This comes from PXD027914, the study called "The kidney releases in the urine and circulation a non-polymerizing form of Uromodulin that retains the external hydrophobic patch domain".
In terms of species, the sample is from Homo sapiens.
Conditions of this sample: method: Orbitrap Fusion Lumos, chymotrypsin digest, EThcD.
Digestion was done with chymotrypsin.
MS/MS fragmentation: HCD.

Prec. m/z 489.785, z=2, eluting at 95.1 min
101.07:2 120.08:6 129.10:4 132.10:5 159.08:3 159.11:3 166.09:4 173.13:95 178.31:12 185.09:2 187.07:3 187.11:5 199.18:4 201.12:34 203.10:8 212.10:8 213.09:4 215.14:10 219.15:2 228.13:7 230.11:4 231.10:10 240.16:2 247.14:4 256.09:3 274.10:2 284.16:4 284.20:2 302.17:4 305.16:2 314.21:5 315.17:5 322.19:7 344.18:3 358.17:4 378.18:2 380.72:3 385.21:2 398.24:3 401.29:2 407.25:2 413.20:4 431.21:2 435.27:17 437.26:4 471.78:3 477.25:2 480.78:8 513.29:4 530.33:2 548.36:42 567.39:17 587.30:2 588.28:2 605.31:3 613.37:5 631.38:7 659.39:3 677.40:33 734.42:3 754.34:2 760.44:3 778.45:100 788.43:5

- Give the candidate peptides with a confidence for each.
  SLTEIIRF - 99%

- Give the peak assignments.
  imm. F at 120.08; y1 at 166.09; a2 at 173.13; b2 at 201.12; TE-CO internal at 203.10; TE-H2O internal at 213.09; LT internal at 215.14; TE internal at 231.10; b3-H2O at 284.16; b3 at 302.17; y2-NH3 at 305.16; y2 at 322.19; LTE internal at 344.18; y6-H2O^2 at 380.72; b7-H2O^2 at 398.24; b7^2 at 407.25; b4-H2O at 413.20; b4 at 431.21; y3 at 435.27; y7-H2O^2 at 437.26; prec-H2O^2 at 480.78; y4 at 548.36; y5-H2O at 659.39; y5 at 677.40; y6-H2O at 760.44; y6 at 778.45

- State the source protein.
  Complement receptor type 1 (CR1, P17927), residues 1610 to 1617.